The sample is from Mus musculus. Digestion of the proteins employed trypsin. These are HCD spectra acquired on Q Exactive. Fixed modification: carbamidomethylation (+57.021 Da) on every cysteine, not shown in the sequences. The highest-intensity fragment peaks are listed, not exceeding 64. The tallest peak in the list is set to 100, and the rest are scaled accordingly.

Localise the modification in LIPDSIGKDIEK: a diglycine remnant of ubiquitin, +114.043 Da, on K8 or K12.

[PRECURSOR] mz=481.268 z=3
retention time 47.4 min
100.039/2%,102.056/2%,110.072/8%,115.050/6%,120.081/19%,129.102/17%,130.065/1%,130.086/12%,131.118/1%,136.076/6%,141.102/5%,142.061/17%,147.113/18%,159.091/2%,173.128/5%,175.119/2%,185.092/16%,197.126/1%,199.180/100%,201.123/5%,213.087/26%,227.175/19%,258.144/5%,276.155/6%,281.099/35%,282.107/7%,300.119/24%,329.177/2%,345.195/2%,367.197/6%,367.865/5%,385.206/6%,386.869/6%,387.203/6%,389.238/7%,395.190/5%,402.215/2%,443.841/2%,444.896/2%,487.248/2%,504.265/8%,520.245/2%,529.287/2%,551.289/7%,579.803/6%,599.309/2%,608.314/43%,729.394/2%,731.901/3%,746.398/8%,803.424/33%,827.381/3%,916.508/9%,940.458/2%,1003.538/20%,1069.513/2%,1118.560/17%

The site is K8, that is, LIPDSIGK(+114.04)DIEK. K8, not K12, is consistent with y1 at 147.113, y3 at 389.238 and y4 at 504.265.

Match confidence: 99%
Assignments:
- 199.180: a2
- 608.314: y10^2+
- 803.424: y6
- 213.087: internal PD
- 300.119: internal PDS
- 1003.538: y8
- 227.175: b2
- 147.113: y1
- 1118.560: y9
- 129.102: y1-H2O
- 185.092: internal PD-CO
- 130.086: y1-NH3
- 916.508: y7
- 504.265: y4
- 746.398: y5
- 282.107: internal PDS-H2O
- 389.238: y3
- 276.155: y2
- 258.144: y2-H2O
- 173.128: internal SI-CO
- 201.123: internal SI
- 102.056: imm. E
- 402.215: y6^2+
- 599.309: y10-H2O^2+